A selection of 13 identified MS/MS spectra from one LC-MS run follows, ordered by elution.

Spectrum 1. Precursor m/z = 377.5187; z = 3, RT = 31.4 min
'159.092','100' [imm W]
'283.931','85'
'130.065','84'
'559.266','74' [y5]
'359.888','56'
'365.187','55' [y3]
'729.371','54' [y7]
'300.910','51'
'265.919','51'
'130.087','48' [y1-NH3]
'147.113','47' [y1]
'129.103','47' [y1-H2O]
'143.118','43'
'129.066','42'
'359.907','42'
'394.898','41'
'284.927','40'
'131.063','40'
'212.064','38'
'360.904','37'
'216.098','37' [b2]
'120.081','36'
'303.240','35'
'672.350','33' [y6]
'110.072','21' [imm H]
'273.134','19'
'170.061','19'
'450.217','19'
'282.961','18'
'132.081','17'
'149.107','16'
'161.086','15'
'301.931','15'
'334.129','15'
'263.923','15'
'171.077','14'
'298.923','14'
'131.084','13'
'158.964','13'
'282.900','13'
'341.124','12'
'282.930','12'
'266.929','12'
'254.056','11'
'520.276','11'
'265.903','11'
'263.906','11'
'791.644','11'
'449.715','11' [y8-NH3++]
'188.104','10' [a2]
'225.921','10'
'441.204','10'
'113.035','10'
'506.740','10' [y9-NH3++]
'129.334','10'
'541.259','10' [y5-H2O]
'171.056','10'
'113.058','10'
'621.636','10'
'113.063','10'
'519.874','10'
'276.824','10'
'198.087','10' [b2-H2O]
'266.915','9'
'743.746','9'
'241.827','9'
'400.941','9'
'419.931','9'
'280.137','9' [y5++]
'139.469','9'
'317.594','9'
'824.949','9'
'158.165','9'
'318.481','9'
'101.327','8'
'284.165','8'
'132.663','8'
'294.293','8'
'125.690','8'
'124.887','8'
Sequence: TNWGIGHSMK
Estimated confidence: 99%
Modifications: none | Error: +0.4 ppm | Protein match: Photosystem I P700 chlorophyll a apoprotein A1 (psaA, P29254) | Residues whose order the peaks leave open: T1-N2, G6-H7, S8-M9

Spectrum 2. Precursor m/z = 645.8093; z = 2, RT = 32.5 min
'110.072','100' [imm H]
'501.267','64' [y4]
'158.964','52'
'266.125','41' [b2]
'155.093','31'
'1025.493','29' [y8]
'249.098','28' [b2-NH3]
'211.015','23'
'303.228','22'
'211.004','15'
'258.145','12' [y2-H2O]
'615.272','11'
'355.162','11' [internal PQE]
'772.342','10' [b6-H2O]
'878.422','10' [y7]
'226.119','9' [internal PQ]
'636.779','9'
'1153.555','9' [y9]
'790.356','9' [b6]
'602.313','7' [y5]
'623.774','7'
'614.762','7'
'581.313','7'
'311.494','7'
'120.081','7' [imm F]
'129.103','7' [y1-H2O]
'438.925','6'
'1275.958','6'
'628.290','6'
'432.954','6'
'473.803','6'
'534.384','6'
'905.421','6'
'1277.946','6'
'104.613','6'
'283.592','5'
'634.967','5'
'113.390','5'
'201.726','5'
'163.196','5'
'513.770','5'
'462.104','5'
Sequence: HQFFETPQEK
Estimated confidence: 99%
Modifications: none | Error: -0.0 ppm | Protein match: Small ribosomal subunit protein bS21 (rpsU, P48949) | Residues whose order the peaks leave open: F4-E5, P7-K10

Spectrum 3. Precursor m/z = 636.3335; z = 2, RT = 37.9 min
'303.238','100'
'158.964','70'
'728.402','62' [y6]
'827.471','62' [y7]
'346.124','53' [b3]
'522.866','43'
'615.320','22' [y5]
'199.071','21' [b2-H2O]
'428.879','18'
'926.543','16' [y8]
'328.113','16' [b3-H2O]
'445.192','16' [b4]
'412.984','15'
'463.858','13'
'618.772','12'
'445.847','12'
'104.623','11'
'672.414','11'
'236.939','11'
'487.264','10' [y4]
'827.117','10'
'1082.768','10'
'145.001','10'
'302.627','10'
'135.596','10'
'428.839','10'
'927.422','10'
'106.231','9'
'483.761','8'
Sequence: DTEVVLQNPTR
Estimated confidence: 99%
Modifications: none | Error: +0.6 ppm | Protein match: Cytochrome f (petA, P26287) | Residues whose order the peaks leave open: D1-E3, N8-R11

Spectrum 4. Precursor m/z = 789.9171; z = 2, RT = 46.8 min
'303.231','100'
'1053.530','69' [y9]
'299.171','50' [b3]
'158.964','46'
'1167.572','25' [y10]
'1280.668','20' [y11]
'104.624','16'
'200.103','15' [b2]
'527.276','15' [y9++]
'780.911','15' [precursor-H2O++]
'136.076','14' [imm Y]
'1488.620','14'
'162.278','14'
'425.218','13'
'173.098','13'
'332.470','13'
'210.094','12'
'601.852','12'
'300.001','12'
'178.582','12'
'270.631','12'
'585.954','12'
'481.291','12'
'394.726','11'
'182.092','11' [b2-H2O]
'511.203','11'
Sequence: QAVLNPQNTFYGVK
Estimated confidence: 90%
Modifications: none | Error: -0.3 ppm | Protein match: Chaperone protein dnaK3 (dnaK3, P73098) | Residues whose order the peaks leave open: Q1-A2, P6-K14

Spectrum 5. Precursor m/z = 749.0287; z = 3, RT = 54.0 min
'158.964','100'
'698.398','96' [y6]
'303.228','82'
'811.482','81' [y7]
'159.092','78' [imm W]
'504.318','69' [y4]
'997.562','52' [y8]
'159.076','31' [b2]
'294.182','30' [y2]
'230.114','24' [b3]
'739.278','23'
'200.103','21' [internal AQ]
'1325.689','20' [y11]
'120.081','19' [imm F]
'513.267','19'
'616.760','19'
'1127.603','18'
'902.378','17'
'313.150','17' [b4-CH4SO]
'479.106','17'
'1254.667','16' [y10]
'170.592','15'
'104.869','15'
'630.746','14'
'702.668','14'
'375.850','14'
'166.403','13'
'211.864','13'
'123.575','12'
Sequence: TGAM(+15.99)NSGDGIAQEWIGHPIFK
Estimated confidence: 90%
Modifications: oxidation on M4 | Error: +0.4 ppm | Protein match: Photosystem II CP47 reaction center protein (psbB, P05429) | Residues whose order the peaks leave open: T1-G2, M4-I10, Q12-E13, G16-H17, P18-I19, F20-K21

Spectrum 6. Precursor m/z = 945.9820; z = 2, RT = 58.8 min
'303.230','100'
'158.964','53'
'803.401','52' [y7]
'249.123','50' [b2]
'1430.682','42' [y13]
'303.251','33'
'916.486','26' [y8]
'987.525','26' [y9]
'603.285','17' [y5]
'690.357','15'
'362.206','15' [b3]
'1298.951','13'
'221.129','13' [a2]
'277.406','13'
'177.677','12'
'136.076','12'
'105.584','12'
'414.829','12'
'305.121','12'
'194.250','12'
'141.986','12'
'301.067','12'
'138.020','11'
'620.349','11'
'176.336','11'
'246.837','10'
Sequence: TFLVDQAEAISLANENR
Estimated confidence: 90%
Modifications: none | Error: +0.6 ppm | Protein match: Sll1390 protein (sll1390, P74145) | Residues whose order the peaks leave open: T1-F2, D5-E8, S11-L12, A13-R17

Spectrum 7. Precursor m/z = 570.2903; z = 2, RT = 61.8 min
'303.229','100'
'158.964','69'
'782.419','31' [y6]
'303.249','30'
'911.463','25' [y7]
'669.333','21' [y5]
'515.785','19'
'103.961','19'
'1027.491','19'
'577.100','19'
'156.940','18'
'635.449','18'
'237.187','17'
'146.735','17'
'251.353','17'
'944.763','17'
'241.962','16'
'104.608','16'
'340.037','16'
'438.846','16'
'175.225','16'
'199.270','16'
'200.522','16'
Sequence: LDEIAEFFR
Estimated confidence: 90%
Modifications: none | Error: +0.2 ppm | Protein match: Inorganic pyrophosphatase (ppa, P80507) | Residues whose order the peaks leave open: L1-D2, A5-R9

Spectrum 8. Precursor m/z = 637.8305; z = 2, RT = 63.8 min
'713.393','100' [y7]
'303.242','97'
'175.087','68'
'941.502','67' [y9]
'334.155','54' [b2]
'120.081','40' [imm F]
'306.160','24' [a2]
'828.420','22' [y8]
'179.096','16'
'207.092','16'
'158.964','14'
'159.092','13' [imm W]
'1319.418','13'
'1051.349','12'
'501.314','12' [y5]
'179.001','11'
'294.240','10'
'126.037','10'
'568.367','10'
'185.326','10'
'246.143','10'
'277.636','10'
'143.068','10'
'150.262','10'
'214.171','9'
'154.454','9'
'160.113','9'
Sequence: FWLDPDALAAR
Estimated confidence: 90%
Modifications: none | Error: +0.7 ppm | Protein match: Cation or drug efflux system protein (slr0369, Q55584) | Residues whose order the peaks leave open: F1-W2, P5-D6, A7-R11

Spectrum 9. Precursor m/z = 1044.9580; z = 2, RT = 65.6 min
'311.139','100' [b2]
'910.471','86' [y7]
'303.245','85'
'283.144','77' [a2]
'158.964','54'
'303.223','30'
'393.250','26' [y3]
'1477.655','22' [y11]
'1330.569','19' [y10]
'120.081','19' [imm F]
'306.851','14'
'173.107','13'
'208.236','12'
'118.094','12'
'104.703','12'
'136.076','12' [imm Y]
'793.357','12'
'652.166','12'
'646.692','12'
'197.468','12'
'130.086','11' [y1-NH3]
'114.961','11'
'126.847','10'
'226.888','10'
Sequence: YFVSDFC(+57.02)MEPQEYFVK
Estimated confidence: 90%
Modifications: carbamidomethylation on C7 | Error: +0.3 ppm | Protein match: Photosystem II extrinsic protein O (psbO, P10549) | Residues whose order the peaks leave open: Y1-F2, V3-D5, C7-E9, P10-Y13, F14-K16

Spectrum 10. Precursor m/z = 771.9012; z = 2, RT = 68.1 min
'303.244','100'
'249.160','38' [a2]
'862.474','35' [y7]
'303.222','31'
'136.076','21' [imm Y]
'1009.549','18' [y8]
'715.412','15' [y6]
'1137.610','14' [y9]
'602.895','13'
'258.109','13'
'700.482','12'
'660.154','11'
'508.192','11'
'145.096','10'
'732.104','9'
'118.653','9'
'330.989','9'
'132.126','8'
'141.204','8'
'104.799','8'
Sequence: YLEQFFLQEIGR
Estimated confidence: 90%
Modifications: none | Error: +0.0 ppm | Protein match: Sll1687 protein (sll1687, P73713) | Residues whose order the peaks leave open: Y1-E3, L7-R12

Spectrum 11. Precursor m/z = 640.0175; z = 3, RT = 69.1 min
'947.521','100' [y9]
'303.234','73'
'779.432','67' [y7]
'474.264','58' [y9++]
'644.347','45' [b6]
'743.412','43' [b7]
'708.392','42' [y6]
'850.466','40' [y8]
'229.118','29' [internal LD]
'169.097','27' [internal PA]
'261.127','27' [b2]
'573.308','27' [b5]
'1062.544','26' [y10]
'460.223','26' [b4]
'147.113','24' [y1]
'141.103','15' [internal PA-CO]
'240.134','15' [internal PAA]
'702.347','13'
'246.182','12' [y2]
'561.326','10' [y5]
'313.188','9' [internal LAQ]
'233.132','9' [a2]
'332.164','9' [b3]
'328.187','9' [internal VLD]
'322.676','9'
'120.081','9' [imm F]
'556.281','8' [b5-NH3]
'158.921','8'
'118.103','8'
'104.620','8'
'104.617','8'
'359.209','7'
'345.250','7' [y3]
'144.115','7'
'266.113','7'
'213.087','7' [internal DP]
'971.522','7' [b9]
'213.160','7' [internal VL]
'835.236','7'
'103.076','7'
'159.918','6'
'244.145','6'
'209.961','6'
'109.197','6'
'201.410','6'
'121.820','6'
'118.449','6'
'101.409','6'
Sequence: M(+15.99)LAQLAVLDPAAFSEVVK
Estimated confidence: 99%
Modifications: oxidation on M1 | Error: +1.3 ppm | Protein match: Large ribosomal subunit protein bL20 (rplT, P48957) | Residues whose order the peaks leave open: M1-L2, S14-E15

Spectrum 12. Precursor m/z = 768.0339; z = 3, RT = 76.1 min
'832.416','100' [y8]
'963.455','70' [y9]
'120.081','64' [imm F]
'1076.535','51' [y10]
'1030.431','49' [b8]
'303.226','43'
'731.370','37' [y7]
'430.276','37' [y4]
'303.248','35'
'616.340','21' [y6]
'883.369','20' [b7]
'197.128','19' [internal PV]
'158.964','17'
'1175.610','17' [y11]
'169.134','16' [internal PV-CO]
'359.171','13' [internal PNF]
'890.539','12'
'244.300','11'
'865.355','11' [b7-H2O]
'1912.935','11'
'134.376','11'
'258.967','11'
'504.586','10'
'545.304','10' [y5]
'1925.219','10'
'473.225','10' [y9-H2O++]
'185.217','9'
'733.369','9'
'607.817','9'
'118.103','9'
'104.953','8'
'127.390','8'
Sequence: M(+15.99)PNFFETFPVIMTDADGVVR
Estimated confidence: 99%
Modifications: oxidation on M1 | Error: -0.5 ppm | Protein match: Photosystem II CP47 reaction center protein (psbB, P05429) | Residues whose order the peaks leave open: M1-T7, G17-R20

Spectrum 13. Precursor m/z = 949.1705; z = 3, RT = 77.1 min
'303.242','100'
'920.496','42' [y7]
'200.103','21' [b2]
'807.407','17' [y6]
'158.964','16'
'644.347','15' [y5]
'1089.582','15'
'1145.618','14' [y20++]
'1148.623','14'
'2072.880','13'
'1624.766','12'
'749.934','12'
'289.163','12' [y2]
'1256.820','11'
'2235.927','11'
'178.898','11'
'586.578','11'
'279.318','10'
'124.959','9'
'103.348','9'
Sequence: AQEQVLSTRPFADALAQVLYNLQNR
Estimated confidence: 90%
Modifications: none | Error: +0.5 ppm | Protein match: ATP synthase gamma chain (atpG, P17253) | Residues whose order the peaks leave open: A1-Q2, E3-V5, L6-V18, N21-Q23, N24-R25

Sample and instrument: The sample analysed here came from Synechocystis sp. PCC 6803. Experimental condition: strain: FLAG-ChlG/ΔchlG/ΔhliC; genotype: FLAG-tagged ChlG, chlG deletion, hliC knockout; material: thylakoid membranes; treatment: high light (300 µmol photons m-2 s-1); time: 2 h high light; medium: BG11; extract: anti-FLAG pulldown of FLAG-ChlG complexes. The protein sample was treated with trypsin for digestion. The experiment used Q Exactive HF as its mass spectrometer.